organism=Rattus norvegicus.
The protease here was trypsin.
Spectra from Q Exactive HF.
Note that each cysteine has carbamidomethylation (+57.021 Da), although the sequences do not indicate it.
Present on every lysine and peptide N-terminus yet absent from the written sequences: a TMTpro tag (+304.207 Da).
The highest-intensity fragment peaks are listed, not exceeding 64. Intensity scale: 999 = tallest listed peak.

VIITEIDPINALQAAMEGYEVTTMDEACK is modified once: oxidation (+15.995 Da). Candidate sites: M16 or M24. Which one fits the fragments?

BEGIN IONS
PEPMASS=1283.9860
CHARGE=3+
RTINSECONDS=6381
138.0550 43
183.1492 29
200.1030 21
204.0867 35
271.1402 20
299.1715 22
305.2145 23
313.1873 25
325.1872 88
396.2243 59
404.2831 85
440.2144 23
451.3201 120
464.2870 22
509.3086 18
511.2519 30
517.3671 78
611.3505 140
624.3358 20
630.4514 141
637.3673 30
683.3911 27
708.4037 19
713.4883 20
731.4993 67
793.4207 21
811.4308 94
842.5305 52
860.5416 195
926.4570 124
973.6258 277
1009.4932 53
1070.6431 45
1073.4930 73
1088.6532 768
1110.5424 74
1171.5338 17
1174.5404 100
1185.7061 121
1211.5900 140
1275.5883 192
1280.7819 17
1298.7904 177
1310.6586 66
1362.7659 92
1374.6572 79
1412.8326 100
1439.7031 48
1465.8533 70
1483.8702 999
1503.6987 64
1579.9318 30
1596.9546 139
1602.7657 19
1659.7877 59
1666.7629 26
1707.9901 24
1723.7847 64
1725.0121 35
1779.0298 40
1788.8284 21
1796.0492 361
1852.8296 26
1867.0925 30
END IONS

The answer is M24, corresponding to VIITEIDPINALQAAMEGYEVTTM(+15.99)DEACK. Localization to M24 is in line with y7 at 1174.5404, y8 at 1275.5883 and y9 at 1374.6572; localization to M16 is not.

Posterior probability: 0.99
What each peak is:
| m/z | ion |
|---|---|
| 200.1030 | int. QA |
| 271.1402 | int. QAA |
| 299.1715 | int. INA |
| 305.2145 | intact tag |
| 313.1873 | int. ALQ |
| 325.1872 | int. PIN |
| 396.2243 | int. PINA |
| 404.2831 | b1 |
| 440.2144 | int. DPIN |
| 451.3201 | y1 |
| 509.3086 | int. PINAL |
| 517.3671 | b2 |
| 611.3505 | y2 |
| 630.4514 | b3 |
| 637.3673 | int. PINALQ |
| 713.4883 | b4-H2O |
| 731.4993 | b4 |
| 793.4207 | y4-H2O |
| 811.4308 | y4 |
| 842.5305 | b5-H2O |
| 860.5416 | b5 |
| 926.4570 | y5 |
| 973.6258 | b6 |
| 1009.4932 | y6-CH4SO |
| 1070.6431 | b7-H2O |
| 1073.4930 | y6 |
| 1088.6532 | b7 |
| 1110.5424 | y7-CH4SO |
| 1174.5404 | y7 |
| 1185.7061 | b8 |
| 1211.5900 | y8-CH4SO |
| 1275.5883 | y8 |
| 1280.7819 | b9-H2O |
| 1298.7904 | b9 |
| 1310.6586 | y9-CH4SO |
| 1374.6572 | y9 |
| 1412.8326 | b10 |
| 1439.7031 | y10-CH4SO |
| 1465.8533 | b11-H2O |
| 1483.8702 | b11 |
| 1503.6987 | y10 |
| 1579.9318 | b12-NH3 |
| 1596.9546 | b12 |
| 1602.7657 | y11-CH4SO |
| 1659.7877 | y12-CH4SO |
| 1666.7629 | y11 |
| 1707.9901 | b13-NH3 |
| 1723.7847 | y12 |
| 1725.0121 | b13 |
| 1779.0298 | b14-NH3 |
| 1788.8284 | y13-CH4SO |
| 1796.0492 | b14 |
| 1852.8296 | y13 |
| 1867.0925 | b15 |